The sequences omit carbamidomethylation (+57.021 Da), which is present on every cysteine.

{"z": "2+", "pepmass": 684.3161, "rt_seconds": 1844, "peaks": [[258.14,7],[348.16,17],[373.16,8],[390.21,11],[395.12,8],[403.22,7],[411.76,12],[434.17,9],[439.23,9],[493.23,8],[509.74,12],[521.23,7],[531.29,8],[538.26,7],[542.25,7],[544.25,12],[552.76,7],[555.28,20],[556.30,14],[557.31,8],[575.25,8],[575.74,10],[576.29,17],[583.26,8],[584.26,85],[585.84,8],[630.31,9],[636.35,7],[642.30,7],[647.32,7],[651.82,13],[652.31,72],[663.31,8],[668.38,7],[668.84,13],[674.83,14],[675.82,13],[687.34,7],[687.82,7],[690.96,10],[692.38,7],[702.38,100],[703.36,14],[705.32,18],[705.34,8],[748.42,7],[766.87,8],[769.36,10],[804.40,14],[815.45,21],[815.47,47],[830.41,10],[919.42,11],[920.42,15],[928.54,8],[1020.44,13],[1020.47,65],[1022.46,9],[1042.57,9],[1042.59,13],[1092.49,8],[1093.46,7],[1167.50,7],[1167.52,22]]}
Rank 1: SIM[+15.9949]TDVEHYTR, almost certain
Modifications: oxidation on M3
Formula: C57H90N16O21S
Calculated monoisotopic mass: 1366.6187 Da
Precursor mass error: -0.8 ppm
Explained intensity: 33%
Cleavages seen: 7 of 10
Source protein: Actin, cytoplasmic 2 (NEF87_003313, A0ABY6HUK8)
Location: 43-53
Observed mass: 1366.618 Da
Termini: one end was not made by the enzyme
Residues the ladder does not order: S1-I2, Y9-R11
What each peak is: 439.23 -> y3 | 576.29 -> y4 | 705.34 -> y5 | 804.40 -> y6 | 919.42 -> y7 | 1020.47 -> y8 | 1167.50 -> y9 | 584.26 -> y9 2+ | 348.16 -> b3 | 575.25 -> y9-H2O 2+ | 575.74 -> y9-NH3 2+ | 652.31 -> precursor-CH4SO 2+

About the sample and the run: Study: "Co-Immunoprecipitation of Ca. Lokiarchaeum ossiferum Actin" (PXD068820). The specimen is from Candidatus Lokiarchaeum ossiferum. Conditions of this sample: material: formaldehyde-crosslinked cell lysate; treatment: anti-Lokiactin antibody pull-down; extract: immunoprecipitation, on-bead digest. Protease for the digest: trypsin. The instrument in this experiment was timsTOF HT.